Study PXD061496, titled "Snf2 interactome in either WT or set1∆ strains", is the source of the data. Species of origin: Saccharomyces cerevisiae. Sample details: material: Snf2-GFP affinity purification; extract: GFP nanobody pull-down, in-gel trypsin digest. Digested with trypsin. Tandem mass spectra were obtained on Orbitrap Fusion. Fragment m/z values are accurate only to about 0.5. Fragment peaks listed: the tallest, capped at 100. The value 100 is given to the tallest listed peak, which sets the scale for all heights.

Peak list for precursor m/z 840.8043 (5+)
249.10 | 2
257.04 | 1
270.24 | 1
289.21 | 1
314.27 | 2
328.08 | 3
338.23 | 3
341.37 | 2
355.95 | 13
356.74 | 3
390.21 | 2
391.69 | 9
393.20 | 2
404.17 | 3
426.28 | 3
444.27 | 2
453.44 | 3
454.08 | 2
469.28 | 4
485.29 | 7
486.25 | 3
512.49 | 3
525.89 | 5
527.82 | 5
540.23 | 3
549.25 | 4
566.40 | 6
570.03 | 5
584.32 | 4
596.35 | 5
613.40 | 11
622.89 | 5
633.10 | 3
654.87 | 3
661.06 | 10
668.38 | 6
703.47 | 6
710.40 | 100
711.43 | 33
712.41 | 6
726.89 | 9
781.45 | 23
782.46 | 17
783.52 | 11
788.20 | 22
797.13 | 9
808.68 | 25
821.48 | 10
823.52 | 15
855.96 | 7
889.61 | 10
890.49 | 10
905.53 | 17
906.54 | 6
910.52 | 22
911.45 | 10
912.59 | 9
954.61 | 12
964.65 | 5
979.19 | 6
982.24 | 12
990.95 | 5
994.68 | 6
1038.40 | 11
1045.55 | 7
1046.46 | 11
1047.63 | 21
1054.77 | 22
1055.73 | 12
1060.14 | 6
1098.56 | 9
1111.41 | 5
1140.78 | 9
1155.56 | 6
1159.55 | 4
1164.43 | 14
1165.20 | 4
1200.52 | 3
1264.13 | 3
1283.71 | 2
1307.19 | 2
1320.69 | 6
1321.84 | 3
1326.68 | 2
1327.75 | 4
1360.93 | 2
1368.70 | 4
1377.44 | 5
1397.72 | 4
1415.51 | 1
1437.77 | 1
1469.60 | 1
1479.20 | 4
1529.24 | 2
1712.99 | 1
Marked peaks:
y2 338.23
y3 485.29
y4 613.40
y5 710.40
y5 2+ 355.95
y6 781.45
y7 910.52
y8 2+ 512.49
y11 1320.69
b9 2+ 527.82
b10 1155.56
b18 2+ 990.95
b19 2+ 1047.63
b31 3+ 1140.78
b32 3+ 1164.43
y4-NH3 596.35
b5-NH3 584.32
b18-H2O 2+ 982.24
y11 2+ or b18 3+ 661.06
y3 13C 486.25
y5 13C 711.43
y7 13C 911.45
y11 13C 1321.84
Peptide call: NPFNKPNIETGEN[Deamidated]HN[Deamidated]GQSISNENDVKPISIEAPQFYR
How sure: doubtful
Close rivals: NPFNKPNIETGENHN[Deamidated]GQ[Deamidated]SISNENDVKPISIEAPQFYR (doubtful); NPFNKPNIETGENHNGQSISN[Deamidated]EN[Deamidated]DVKPISIEAPQFYR (doubtful); NPFNKPNIETGENHN[Deamidated]GQSISNEN[Deamidated]DVKPISIEAPQFYR (doubtful)
The fragments leave the site open.
Neutral mass: 4198.985 Da